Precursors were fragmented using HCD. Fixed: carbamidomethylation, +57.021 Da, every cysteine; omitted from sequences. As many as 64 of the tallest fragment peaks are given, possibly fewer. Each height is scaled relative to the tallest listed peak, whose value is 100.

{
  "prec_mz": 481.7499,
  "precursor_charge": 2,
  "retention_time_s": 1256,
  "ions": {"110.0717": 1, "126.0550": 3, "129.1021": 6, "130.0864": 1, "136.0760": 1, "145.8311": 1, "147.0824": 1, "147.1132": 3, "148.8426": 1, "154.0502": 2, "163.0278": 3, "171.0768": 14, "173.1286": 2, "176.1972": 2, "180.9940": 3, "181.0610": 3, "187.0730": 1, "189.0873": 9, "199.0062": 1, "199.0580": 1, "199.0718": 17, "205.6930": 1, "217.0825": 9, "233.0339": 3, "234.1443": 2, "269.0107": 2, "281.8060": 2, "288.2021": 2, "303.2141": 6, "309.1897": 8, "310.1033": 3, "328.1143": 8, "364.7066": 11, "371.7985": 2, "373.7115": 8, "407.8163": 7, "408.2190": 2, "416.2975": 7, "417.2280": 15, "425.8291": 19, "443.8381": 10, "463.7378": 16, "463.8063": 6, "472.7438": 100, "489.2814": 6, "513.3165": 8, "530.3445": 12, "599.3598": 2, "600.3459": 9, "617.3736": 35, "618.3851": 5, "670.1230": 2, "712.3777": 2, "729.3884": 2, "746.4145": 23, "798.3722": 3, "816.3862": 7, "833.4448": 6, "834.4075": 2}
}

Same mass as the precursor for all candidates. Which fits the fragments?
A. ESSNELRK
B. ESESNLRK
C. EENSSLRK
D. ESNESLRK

B
Matched fragment ions of the b and y series: 9 for A, 12 for B, 6 for C and 9 for D.

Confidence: 0.99
Identified fragments:
- y1, 147.1132
- y2, 303.2141
- y3, 416.2975
- y4, 530.3445
- y5, 617.3736
- y5++, 309.1897
- y6, 746.4145
- y6++, 373.7115
- y7, 833.4448
- y7++, 417.2280
- b2, 217.0825
- b7, 816.3862
- y1-H2O, 129.1021
- y1-NH3, 130.0864
- y4-NH3, 513.3165
- y5-H2O, 599.3598
- y5-NH3, 600.3459
- y6-NH3, 729.3884
- y6-H2O++, 364.7066
- y7-H2O++, 408.2190
- b2-H2O, 199.0718
- b3-H2O, 328.1143
- b7-H2O, 798.3722
- a2, 189.0873
- precursor-H2O++, 472.7438